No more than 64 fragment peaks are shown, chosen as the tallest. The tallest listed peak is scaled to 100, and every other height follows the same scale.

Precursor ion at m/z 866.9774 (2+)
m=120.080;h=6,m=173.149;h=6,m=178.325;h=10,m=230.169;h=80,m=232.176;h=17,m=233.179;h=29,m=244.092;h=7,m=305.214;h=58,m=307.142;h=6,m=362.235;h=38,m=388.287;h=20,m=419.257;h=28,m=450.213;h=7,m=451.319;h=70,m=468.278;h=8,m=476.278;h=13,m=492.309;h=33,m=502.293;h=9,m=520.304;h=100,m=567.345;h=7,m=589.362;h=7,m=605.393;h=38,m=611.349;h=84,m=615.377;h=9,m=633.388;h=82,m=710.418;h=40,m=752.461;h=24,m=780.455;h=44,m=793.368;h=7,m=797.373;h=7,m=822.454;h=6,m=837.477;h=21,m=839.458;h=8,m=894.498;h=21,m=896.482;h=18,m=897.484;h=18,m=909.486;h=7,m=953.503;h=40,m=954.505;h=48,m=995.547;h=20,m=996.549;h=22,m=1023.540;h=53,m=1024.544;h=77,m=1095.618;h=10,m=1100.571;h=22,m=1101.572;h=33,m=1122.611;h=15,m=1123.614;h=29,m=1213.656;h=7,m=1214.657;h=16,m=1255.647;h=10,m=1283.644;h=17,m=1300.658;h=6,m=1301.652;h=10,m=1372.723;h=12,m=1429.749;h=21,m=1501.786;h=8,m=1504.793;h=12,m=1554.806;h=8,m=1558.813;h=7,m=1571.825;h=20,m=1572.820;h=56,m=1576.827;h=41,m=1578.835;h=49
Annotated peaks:
451.319,y1
611.349,y2
710.418,y3
839.458,y4
896.482,y5
953.503,y6
1100.571,y7
1213.656,y8
362.235,b1
419.257,b2
520.304,b3
633.388,b4
780.455,b5
837.477,b6
894.498,b7
1023.540,b8
1122.611,b9
502.293,b3-H2O
615.377,b4-H2O
492.309,a3
605.393,a4
752.461,a5
995.547,a8
244.092,int GGE
120.080,imm. F
305.214,cleaved tag
897.484,y5 iso1
954.505,y6 iso1
996.549,a8 iso1
Putative peptide: (+304.21)-GGTLFGGEVC(+57.02)K(+304.21) (near certain)
Modifications: a TMTpro tag on the N-terminus, carbamidomethylation on C10 and a TMTpro tag on K11
Formula: C64[13C]14H127N15[15N]4O22S
Monoisotopic mass: 1731.9475 Da
Explained intensity: 59%
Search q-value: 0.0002
Protein: Lamina-associated polypeptide 2, isoform alpha (TMPO, P42166)
Order taken from the database: none

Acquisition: This one is from Homo sapiens. Cells lysed in SDC/SLS phase-transfer buffer, reduced, alkylated, Lys-C/trypsin digested, TMTpro 18-plex labelled, pooled, high-pH reversed-phase fractionated into 8 fractions; nano-LC C18 50 min gradient, Orbitrap Fusion Lumos DDA HCD MS2. Conditions of this sample: strain: SK-N-BE(2)C; material: cells; medium: DMEM with 10% fetal bovine serum; mixed conditions: Regorafenib vs DMSO vehicle, DHODH shRNA knockdown vs LacZ control; fraction: fraction 7. The sample was digested using trypsin. Instrument and fragmentation method: Orbitrap Fusion Lumos, HCD.